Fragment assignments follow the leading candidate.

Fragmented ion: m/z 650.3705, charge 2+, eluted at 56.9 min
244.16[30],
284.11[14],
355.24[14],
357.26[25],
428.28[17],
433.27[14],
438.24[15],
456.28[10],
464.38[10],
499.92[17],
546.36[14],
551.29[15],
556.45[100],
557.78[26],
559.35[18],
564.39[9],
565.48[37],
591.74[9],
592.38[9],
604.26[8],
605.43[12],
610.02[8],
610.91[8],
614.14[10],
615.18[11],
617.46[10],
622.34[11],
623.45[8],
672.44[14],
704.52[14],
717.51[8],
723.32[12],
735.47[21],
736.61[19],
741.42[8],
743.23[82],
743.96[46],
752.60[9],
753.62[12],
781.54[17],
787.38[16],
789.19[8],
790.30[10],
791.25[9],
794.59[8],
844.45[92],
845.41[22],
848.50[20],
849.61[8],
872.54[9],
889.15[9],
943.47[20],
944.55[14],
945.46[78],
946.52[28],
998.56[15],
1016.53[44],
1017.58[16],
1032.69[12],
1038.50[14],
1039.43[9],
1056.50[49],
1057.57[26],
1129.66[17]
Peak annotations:
244.16 y2 +PK
357.26 y3 +L
428.28 y4 +A
559.35 y5 +M
672.44 y6 +L
787.38 y7 +D
844.45 y8 +G
945.46 y9 +T
1016.53 y10 +A
1129.66 y11 +L
565.48 y11(2+)
284.11 b3 +VAL
355.24 b4 +A
456.28 b5 +T
741.42 b8 +GDL
872.54 b9 +M
943.47 b10 +A
1056.50 b11 +L
998.56 y10-H2O
556.45 y11-H2O(2+)
438.24 b5-H2O
723.32 b8-H2O
1038.50 b11-H2O
845.41 y8 M+1
944.55 b10 M+1
946.52 y9 M+1
1017.58 y10 M+1
1039.43 b11-H2O M+1
1057.57 b11 M+1
Match: VALATGDLMALPK
Estimated confidence: almost certain
Calculated monoisotopic mass: 1298.7268 Da; Precursor mass error: -0.3 ppm; Matched intensity: 60%; Protein's organism: Trypanosoma cruzi; Measured neutral mass: 1298.726 Da; Residues the ladder does not order: V1-A2, P12-K13

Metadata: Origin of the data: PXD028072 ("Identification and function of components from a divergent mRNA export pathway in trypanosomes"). Species of origin: Trypanosoma cruzi Dm28c. For digestion, trypsin was used. Acquisition was done on LTQ Orbitrap XL ETD. Expect fragment mass errors of up to 0.5 m/z.